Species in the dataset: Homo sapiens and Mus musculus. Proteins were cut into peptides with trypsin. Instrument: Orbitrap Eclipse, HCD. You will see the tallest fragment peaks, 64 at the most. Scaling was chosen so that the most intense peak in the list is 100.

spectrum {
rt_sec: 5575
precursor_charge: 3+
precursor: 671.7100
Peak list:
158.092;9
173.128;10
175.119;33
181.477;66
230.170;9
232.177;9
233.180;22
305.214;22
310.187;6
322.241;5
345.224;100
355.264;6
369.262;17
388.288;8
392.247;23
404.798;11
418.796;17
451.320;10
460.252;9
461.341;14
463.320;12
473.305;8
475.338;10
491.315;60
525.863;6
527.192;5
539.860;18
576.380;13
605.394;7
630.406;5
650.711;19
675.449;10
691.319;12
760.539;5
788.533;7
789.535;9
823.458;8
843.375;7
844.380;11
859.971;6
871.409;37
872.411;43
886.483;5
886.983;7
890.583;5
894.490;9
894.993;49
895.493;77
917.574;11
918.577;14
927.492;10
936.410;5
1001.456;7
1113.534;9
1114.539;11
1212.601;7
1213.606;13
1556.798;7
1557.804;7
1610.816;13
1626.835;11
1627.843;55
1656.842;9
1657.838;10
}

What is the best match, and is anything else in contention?
(tmtpro)-K(tmtpro)VIEPM(ox)AC(cam)DGLR, probability 0.99

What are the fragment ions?
158.092 y1-17, 175.119 y1, 305.214 cleaved tag, 345.224 y3, 369.262 b1^2, 418.796 b2^2, 460.252 y4, 475.338 b3^2, 539.860 b4^2, 691.319 y6, 871.409 y8-64, 1113.534 y10-64, 1114.539 y10-64 iso1, 1212.601 y11-64